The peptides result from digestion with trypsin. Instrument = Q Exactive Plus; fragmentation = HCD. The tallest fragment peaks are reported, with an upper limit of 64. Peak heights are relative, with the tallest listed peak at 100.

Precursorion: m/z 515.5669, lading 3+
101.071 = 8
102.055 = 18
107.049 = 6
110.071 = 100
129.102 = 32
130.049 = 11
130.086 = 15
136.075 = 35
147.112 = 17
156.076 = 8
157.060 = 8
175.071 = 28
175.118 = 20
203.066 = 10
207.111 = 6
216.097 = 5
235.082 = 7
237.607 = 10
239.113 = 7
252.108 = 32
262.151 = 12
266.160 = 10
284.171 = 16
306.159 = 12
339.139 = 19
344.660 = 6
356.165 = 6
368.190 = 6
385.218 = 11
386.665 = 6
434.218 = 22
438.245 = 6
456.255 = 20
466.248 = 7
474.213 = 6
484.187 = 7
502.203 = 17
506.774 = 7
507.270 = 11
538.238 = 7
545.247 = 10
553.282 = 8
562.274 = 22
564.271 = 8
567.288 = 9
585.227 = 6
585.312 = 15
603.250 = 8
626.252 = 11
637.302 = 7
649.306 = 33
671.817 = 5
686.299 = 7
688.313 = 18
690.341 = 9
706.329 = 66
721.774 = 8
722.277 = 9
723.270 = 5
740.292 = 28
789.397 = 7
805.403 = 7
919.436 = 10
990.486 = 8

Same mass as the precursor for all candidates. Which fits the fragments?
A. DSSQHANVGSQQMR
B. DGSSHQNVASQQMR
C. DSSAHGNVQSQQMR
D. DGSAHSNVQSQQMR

A. Matching the b and y ions to the spectrum gives 14 for A, 6 for B, 8 for C and 6 for D.

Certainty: 99%
Fragment annotation: 175.118 = y1; 306.159 = y2; 434.218 = y3; 562.274 = y4; 649.306 = y5; 706.329 = y6; 805.403 = y7; 919.436 = y8; 990.486 = y9; 564.271 = y10++; 671.817 = y12++; 203.066 = b2; 626.252 = b6; 740.292 = b7; 545.247 = y4-NH3; 688.313 = y6-H2O; 344.660 = y6-H2O++; 722.277 = b7-H2O; 723.270 = b7-NH3; 175.071 = a2; 216.097 = int SQ; 101.071 = imm. Q; 110.071 = imm. H